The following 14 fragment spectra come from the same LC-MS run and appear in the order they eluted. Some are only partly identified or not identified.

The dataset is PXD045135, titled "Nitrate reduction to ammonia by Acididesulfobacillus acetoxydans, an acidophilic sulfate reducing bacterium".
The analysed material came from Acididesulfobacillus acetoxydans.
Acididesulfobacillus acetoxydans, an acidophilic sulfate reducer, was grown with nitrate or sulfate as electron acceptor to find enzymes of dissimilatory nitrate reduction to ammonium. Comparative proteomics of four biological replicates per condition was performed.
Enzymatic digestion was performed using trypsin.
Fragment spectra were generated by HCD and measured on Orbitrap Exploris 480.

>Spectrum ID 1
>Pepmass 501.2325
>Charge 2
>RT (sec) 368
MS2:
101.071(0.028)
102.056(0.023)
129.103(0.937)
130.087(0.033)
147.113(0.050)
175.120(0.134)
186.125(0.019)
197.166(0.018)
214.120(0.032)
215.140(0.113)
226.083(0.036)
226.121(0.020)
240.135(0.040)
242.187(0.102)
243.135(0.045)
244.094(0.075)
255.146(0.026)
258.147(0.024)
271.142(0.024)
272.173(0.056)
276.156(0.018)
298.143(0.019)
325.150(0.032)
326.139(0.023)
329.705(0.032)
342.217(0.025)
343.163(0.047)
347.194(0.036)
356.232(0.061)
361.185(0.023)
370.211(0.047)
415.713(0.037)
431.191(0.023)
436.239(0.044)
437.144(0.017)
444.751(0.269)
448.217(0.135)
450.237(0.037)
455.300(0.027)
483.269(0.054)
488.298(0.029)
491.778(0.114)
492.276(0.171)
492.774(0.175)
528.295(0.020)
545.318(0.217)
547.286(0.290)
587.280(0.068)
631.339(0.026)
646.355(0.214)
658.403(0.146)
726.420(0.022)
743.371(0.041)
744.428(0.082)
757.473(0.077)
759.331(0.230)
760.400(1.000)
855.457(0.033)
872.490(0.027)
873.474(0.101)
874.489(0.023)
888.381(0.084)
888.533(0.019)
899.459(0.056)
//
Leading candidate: IEGDGEEPR, 90%
Peaks accounted for: y1+ 175.120 | y2+ 272.173 | y5+ 587.280 | y7+ 759.331 | y8+ 888.381 | b2+ 243.135 | y2-NH3+ 255.146 | a2+ 215.140 | immonium E 102.056
Likely co-fragmented peptide: IKNVVSGER [z=2] - b2+ 242.187 | b3+ 356.232 | y3+ 361.185 | y4+ 448.217 | b4+ 455.300 | y5+ 547.286 | y6+ 646.355 | y7+ 760.400

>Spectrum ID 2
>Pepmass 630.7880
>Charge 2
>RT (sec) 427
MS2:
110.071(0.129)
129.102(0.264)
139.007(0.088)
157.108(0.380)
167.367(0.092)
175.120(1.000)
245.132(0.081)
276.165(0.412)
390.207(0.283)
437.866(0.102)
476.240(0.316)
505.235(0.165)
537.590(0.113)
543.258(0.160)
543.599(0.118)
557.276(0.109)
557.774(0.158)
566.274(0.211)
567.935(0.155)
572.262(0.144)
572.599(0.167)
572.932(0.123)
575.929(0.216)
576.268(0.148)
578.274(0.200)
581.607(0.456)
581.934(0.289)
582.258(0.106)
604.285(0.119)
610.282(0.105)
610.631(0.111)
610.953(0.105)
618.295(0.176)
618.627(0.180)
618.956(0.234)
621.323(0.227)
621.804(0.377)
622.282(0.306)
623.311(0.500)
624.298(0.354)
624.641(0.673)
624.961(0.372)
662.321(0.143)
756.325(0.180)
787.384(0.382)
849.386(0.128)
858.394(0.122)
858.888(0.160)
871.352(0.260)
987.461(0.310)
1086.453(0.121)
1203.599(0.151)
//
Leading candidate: RASYYDDSQR, 90%
Peaks accounted for: y1+ 175.120 | y3+ 390.207 | y4+ 505.235 | b6+ 756.325 | b7+ 871.352 | b9+ 1086.453 | y1-H2O+ 157.108

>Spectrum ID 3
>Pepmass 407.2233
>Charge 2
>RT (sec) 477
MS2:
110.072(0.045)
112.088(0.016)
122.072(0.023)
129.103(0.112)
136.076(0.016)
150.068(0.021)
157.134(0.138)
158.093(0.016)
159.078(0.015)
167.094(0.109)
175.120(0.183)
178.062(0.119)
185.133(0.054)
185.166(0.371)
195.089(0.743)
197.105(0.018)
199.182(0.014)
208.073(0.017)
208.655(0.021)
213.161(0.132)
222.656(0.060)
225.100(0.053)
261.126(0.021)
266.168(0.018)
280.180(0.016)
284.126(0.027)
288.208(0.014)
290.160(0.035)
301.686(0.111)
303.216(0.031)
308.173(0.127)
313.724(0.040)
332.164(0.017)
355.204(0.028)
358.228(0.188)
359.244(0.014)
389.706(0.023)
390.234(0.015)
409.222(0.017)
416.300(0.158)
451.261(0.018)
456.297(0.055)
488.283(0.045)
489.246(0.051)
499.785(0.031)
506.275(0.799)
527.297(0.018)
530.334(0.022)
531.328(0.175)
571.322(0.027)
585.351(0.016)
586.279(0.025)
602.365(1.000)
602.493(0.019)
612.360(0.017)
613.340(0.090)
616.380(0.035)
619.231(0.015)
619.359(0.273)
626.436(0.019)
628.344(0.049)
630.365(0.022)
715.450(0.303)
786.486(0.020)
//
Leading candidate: GHIPYAR, 99%
Peaks accounted for: y1+ 175.120 | y3+ 409.222 | y4+ 506.275 | y5+ 619.359 | b2+ 195.089 | b3+ 308.173 | y1-NH3+ 158.093 | y4-NH3+ 489.246 | b3-H2O+ 290.160 | a2+ 167.094 | a3+ 280.180 | int. PYA 332.164 | immonium H 110.072 | immonium R-NH3 112.088 | immonium Y 136.076

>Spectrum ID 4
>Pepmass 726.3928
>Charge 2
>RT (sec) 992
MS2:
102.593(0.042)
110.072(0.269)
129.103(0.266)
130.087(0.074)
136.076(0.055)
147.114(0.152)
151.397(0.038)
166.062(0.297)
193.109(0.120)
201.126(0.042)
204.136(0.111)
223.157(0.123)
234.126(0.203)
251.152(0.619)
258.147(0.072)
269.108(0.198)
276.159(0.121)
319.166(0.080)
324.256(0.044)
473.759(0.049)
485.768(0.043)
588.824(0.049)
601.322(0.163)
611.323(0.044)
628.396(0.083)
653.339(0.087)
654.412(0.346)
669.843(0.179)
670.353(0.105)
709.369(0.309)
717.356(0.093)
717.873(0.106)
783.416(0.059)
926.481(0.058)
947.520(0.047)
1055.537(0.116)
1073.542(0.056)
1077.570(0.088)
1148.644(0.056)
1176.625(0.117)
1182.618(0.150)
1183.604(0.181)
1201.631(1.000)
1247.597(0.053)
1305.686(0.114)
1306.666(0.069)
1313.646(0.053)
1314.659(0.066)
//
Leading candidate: IHPARIEEMVEK, 99%
Peaks accounted for: y1+ 147.114 | y2+ 276.159 | y10+ 1201.631 | y10++ 601.322 | y11++ 669.843 | b2+ 251.152 | b8++ 473.759 | b9+ 1077.570 | b10+ 1176.625 | b10++ 588.824 | b11+ 1305.686 | b11++ 653.339 | y1-H2O+ 129.103 | y1-NH3+ 130.087 | y2-H2O+ 258.147 | y10-H2O+ 1183.604 | a2+ 223.157 | parent-NH3++ 717.873 | immonium H 110.072

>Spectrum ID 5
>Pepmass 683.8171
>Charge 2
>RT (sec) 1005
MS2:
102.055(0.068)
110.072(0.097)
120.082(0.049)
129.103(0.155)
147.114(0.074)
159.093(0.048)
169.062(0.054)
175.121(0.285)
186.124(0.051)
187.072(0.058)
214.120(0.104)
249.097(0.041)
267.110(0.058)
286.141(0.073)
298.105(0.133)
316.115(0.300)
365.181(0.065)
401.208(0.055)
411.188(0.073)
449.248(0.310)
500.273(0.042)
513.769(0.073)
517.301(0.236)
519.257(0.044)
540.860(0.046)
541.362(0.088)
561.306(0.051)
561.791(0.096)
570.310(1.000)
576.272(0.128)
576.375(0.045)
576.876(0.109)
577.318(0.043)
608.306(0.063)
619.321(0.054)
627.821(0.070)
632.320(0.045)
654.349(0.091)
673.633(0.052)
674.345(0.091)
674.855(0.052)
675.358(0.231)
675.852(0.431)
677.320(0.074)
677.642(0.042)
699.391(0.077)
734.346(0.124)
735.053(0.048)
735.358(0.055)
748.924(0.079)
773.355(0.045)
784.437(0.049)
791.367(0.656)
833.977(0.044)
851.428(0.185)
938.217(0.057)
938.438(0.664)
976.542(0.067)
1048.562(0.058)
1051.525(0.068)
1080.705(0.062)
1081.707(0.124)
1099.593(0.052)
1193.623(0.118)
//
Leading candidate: EGEIFGGTGTGEGR, 99%
Peaks accounted for: y1+ 175.121 | y5+ 519.257 | y7+ 677.320 | y8+ 734.346 | y10+ 938.438 | y11+ 1051.525 | b2+ 187.072 | b3+ 316.115 | b5+ 576.272 | b8+ 791.367 | b2-H2O+ 169.062 | b3-H2O+ 298.105 | b4-H2O+ 411.188 | b8-H2O+ 773.355 | a1+ 102.055 | immonium F 120.082

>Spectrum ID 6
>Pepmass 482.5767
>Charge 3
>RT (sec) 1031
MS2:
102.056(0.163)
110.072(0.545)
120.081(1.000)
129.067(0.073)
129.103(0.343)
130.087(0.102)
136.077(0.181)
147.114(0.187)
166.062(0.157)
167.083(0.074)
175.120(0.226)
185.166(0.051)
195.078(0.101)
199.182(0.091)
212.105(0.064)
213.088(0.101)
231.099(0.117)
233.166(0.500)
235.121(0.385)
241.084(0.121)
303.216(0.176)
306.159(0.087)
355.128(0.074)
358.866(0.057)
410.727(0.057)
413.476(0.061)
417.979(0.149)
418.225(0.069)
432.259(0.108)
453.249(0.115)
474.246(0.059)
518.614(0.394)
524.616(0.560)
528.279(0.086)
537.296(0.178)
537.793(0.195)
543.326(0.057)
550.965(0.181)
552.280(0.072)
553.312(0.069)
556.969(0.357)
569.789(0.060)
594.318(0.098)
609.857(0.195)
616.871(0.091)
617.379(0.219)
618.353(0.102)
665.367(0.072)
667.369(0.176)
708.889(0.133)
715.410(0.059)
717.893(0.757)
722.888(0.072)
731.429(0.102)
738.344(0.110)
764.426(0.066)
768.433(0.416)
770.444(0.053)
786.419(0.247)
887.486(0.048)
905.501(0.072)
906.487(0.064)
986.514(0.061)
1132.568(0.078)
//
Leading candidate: EENPAHPIYTFK, 90%
Peaks accounted for: y1+ 147.114 | y6+ 768.433 | y7+ 905.501 | y7++ 453.249 | y9++ 537.296 | y10++ 594.318 | y1-H2O+ 129.103 | y1-NH3+ 130.087 | y7-H2O+ 887.486 | b2-H2O+ 241.084 | b3-H2O+ 355.128 | a1+ 102.056 | a2+ 231.099 | int. PAH 306.159 | immonium H 110.072 | immonium F 120.081 | immonium Y 136.077 | y9++ isotope 537.793

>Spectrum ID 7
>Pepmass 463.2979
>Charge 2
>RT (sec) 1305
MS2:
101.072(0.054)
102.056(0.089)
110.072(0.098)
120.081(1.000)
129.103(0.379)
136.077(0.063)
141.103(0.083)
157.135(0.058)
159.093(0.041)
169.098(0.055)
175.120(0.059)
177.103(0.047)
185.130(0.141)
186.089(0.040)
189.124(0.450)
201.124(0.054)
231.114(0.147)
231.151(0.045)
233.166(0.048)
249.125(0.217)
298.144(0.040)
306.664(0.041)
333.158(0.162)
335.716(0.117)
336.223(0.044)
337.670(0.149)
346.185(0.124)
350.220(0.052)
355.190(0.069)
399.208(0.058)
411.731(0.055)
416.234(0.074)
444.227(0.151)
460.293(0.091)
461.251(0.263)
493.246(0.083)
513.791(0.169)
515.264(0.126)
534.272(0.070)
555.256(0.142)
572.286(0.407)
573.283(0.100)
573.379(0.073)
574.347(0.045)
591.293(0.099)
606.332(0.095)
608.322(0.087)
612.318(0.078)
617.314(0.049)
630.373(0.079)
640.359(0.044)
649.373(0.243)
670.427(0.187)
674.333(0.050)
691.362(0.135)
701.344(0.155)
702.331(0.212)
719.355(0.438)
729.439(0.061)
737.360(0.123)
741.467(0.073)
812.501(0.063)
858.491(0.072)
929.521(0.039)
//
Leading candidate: LAAPLALTR, 90%
Peaks accounted for: y1+ 175.120 | y4+ 460.293 | y5+ 573.379 | y6+ 670.427 | y6++ 335.716 | y7+ 741.467 | y8+ 812.501 | b2+ 185.130 | a2+ 157.135
Likely co-fragmented peptide: VIHFDVDPAEVNKNVR [z=4] - b3+ 350.220 | b5+ 612.318 | y5+ 630.373 | y6+ 729.439 | y7+ 858.491 | y8+ 929.521

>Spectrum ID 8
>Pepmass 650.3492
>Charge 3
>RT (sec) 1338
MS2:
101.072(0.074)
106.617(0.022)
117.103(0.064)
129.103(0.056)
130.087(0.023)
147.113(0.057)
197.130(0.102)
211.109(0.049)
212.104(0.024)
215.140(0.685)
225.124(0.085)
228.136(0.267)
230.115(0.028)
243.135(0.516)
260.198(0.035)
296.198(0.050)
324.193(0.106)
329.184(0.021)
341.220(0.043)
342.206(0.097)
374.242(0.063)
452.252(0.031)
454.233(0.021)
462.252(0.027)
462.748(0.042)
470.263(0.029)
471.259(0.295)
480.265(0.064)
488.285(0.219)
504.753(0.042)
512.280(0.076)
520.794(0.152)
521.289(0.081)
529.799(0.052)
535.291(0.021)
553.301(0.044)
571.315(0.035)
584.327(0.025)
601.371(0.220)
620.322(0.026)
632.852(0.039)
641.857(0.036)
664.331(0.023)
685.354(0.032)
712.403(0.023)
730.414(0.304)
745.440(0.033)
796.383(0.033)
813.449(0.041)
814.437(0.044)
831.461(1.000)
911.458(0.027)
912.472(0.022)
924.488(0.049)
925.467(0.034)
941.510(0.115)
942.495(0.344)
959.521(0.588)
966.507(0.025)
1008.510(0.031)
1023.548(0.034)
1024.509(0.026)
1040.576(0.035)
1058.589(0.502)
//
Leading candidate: KSTAPALQWGYNSLERK, 50% or another sequence or form, 50%
Peaks accounted for: y1+ 147.113 | y8+ 966.507 | b5++ 243.135 | y1-H2O+ 129.103 | y1-NH3+ 130.087 | immonium Q 101.072
Likely co-fragmented peptide: EIVQTEINNLK [z=2] - y2+ 260.198 | y3+ 374.242 | b4+ 470.263 | y4+ 488.285 | y5+ 601.371 | y6+ 730.414 | y7+ 831.461 | y8+ 959.521 | y9+ 1058.589

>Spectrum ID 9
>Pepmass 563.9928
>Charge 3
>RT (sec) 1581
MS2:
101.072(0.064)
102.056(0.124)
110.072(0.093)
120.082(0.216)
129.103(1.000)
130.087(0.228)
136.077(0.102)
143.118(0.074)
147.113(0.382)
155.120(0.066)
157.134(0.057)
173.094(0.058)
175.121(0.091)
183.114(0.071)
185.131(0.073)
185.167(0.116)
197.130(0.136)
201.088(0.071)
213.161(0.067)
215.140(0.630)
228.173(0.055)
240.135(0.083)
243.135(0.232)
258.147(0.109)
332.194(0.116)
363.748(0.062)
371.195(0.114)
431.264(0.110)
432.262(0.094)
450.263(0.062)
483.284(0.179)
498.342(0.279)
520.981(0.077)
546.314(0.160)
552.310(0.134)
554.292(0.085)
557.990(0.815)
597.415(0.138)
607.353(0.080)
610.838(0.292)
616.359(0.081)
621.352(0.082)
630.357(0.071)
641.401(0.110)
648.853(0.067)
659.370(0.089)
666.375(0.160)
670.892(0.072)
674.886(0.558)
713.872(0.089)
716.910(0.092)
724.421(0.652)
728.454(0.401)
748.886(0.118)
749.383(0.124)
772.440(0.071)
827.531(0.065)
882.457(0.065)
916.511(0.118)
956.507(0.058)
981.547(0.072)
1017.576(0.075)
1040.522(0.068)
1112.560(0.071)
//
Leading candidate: EIVKELDRYIVGQK, 99%
Peaks accounted for: y1+ 147.113 | y3+ 332.194 | y4+ 431.264 | y7++ 432.262 | y9++ 546.314 | y10++ 610.838 | y11++ 674.886 | y11+++ 450.263 | y12++ 724.421 | y12+++ 483.284 | y13+++ 520.981 | b2+ 243.135 | b10++ 630.357 | y1-H2O+ 129.103 | y1-NH3+ 130.087 | y2-NH3+ 258.147 | y11-NH3++ 666.375 | b10-H2O++ 621.352 | b11-H2O++ 670.892 | a1+ 102.056 | a2+ 215.140 | parent-H2O+++ 557.990 | int. IV-CO 185.167 | int. IV 213.161 | int. VK 228.173 | immonium Q 101.072 | immonium Y 136.077

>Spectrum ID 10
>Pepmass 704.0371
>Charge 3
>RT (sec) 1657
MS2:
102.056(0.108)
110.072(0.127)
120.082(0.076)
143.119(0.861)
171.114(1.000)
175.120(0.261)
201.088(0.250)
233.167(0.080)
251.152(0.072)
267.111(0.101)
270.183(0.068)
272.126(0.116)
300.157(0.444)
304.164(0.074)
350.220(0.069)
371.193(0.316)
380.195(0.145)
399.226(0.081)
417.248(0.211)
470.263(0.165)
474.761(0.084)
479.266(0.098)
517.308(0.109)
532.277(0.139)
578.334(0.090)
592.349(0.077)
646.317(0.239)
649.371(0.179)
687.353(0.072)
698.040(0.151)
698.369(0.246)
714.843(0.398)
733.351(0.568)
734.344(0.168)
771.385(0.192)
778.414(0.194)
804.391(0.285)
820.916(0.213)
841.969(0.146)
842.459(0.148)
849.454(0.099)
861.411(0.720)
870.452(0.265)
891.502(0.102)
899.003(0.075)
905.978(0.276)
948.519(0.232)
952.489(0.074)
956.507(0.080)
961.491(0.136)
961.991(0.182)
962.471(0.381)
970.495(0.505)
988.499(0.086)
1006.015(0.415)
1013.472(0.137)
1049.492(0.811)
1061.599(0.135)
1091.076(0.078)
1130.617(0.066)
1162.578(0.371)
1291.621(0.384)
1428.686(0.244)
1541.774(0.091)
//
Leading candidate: VAEAVVLHEISTGASNDLER, 99%
Peaks accounted for: y1+ 175.120 | y2+ 304.164 | y3+ 417.248 | y4+ 532.277 | y5+ 646.317 | y6+ 733.351 | y7+ 804.391 | y8+ 861.411 | y10+ 1049.492 | y11+ 1162.578 | y12+ 1291.621 | y13+ 1428.686 | y13++ 714.843 | y14+ 1541.774 | y14++ 771.385 | y15++ 820.916 | y16++ 870.452 | y17++ 905.978 | y18++ 970.495 | y19++ 1006.015 | b2+ 171.114 | b3+ 300.157 | b4+ 371.193 | b5+ 470.263 | b9+ 948.519 | b9++ 474.761 | b10+ 1061.599 | y18-H2O++ 961.491 | y18-NH3++ 961.991 | b11-H2O+ 1130.617 | a2+ 143.119 | int. AE 201.088 | int. LH 251.152 | int. HE 267.111 | int. AVV 270.183 | int. AEA 272.126 | int. VLH 350.220 | int. LHE 380.195 | int. EAVV 399.226 | int. VLHE 479.266 | immonium E 102.056 | immonium H 110.072

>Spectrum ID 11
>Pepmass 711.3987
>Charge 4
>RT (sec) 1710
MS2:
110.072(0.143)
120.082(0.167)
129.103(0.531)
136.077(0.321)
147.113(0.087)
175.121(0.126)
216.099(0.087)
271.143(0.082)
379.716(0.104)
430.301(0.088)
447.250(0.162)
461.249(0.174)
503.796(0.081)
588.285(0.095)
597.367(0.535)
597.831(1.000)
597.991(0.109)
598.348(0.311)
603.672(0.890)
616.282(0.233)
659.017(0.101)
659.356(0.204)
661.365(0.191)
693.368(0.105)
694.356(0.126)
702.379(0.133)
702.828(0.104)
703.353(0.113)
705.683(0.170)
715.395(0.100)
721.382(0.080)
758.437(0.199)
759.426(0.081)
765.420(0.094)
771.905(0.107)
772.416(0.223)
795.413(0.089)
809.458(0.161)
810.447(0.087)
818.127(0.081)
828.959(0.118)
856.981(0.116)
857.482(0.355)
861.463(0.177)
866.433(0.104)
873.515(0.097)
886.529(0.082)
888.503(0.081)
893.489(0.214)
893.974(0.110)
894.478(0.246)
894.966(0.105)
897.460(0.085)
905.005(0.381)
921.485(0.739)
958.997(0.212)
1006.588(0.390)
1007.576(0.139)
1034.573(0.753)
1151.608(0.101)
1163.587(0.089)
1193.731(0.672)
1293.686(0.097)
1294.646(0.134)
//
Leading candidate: YVRLEPYIPTM(+15.99)NGVPPLKAQEIGLK, 90%
Peaks accounted for: y1+ 147.113 | y4+ 430.301 | y7+ 758.437 | y8+ 886.529 | y11+ 1193.731 | y11++ 597.367 | y17++ 905.005 | y17+++ 603.672 | b5+ 661.365 | b6++ 379.716 | b7+ 921.485 | b7++ 461.249 | b8+ 1034.573 | y1-H2O+ 129.103 | a7+ 893.489 | int. NGV 271.143 | int. PTM(+15.99)NGV 616.282 | immonium Y 136.077

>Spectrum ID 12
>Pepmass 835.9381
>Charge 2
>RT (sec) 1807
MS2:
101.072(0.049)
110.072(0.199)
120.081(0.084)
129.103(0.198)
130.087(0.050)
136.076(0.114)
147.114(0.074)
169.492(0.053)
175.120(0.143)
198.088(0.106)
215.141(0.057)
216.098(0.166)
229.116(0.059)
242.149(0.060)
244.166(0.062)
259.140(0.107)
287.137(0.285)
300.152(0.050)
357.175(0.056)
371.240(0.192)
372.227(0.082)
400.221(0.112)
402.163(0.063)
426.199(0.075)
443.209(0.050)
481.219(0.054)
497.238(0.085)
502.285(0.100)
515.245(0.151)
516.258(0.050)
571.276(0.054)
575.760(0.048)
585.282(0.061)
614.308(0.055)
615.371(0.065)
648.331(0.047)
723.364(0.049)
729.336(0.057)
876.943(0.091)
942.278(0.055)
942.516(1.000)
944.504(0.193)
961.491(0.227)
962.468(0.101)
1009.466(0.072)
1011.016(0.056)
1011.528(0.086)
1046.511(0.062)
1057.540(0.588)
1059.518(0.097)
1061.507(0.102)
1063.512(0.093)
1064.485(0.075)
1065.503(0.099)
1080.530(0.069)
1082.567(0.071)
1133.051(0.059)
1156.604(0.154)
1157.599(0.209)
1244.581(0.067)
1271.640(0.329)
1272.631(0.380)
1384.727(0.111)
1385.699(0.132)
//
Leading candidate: ASGALDVDPTEIMPVR, 90%
Peaks accounted for: y1+ 175.120 | y3+ 371.240 | y4+ 502.285 | y5+ 615.371 | y8+ 942.516 | y9+ 1057.540 | y10+ 1156.604 | y11+ 1271.640 | y12+ 1384.727 | b3+ 216.098 | b4+ 287.137 | b5+ 400.221 | b6+ 515.245 | b7+ 614.308 | b8+ 729.336 | b3-H2O+ 198.088 | b6-H2O+ 497.238 | a4+ 259.140 | a5+ 372.227 | y10+ isotope 1157.599

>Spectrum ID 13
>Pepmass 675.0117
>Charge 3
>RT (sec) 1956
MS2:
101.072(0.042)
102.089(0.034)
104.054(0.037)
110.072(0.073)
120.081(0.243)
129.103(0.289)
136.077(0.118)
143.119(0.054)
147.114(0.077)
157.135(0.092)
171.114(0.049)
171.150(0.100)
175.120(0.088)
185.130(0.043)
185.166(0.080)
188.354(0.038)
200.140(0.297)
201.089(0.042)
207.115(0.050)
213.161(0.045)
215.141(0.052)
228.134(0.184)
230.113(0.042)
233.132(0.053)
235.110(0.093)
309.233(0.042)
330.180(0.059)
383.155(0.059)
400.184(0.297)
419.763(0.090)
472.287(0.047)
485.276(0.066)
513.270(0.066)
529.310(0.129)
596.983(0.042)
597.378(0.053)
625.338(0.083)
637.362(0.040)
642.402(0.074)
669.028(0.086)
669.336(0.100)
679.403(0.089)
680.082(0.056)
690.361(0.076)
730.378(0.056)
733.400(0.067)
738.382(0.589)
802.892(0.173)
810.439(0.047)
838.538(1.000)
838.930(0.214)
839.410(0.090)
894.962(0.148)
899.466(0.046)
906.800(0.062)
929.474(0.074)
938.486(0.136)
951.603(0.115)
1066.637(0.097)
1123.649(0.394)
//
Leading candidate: FSLAEPEGIEERFTLER, 90%
Peaks accounted for: y1+ 175.120 | y10++ 625.338 | y12++ 738.382 | y13++ 802.892 | y15++ 894.962 | y15+++ 596.983 | y16++ 938.486 | b2+ 235.110 | y16-H2O++ 929.474 | b3-H2O+ 330.180 | a2+ 207.115 | parent-NH3+++ 669.336 | immonium F 120.081
Likely co-fragmented peptide: NLGDIPVLGPSLR [z=2] - b2+ 228.134 | b4+ 400.184 | b5+ 513.270 | y5+ 529.310 | y6+ 642.402 | y9+ 951.603 | y10+ 1066.637 | y11+ 1123.649

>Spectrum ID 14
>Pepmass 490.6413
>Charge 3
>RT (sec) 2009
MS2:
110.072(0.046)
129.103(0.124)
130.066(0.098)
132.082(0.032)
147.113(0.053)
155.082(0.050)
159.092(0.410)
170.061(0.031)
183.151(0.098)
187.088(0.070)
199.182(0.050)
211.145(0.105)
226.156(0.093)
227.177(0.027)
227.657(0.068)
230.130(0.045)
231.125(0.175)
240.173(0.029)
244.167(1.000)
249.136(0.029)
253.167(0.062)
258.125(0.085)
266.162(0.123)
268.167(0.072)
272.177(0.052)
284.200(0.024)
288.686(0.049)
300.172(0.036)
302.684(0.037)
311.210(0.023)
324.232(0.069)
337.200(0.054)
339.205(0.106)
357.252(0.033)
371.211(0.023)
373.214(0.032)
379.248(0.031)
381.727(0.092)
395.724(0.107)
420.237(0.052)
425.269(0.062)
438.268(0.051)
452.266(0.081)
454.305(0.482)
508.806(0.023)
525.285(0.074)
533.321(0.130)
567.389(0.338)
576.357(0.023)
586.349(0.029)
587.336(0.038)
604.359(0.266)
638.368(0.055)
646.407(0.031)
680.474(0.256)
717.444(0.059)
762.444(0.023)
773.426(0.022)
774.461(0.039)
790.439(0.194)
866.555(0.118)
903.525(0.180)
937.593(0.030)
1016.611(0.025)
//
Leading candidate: KHPGIAWLLPIPK, 99%
Peaks accounted for: y1+ 147.113 | y2+ 244.167 | y3+ 357.252 | y4+ 454.305 | y4++ 227.657 | y5+ 567.389 | y5++ 284.200 | y6+ 680.474 | y7+ 866.555 | y8+ 937.593 | b2+ 266.162 | b4+ 420.237 | b5+ 533.321 | b6+ 604.359 | b6++ 302.684 | b7+ 790.439 | b7++ 395.724 | b8+ 903.525 | b8++ 452.266 | b9+ 1016.611 | b9++ 508.806 | y1-H2O+ 129.103 | y2-H2O+ 226.156 | y7-NH3++ 425.269 | b2-NH3+ 249.136 | b6-H2O+ 586.349 | b6-NH3+ 587.336 | a7+ 762.444 | int. PG 155.082 | int. LP-CO 183.151 | int. LL-CO 199.182 | int. LP 211.145 | int. LL 227.177 | int. AW-CO 230.130 | int. AW 258.125 | int. PGI 268.167 | int. WL-CO 272.177 | int. WL 300.172 | int. LLP 324.232 | int. PGIA 339.205 | int. IAW 371.211 | int. PGIAW 525.285 | int. PGIAWL 638.368 | immonium H 110.072 | immonium W 159.092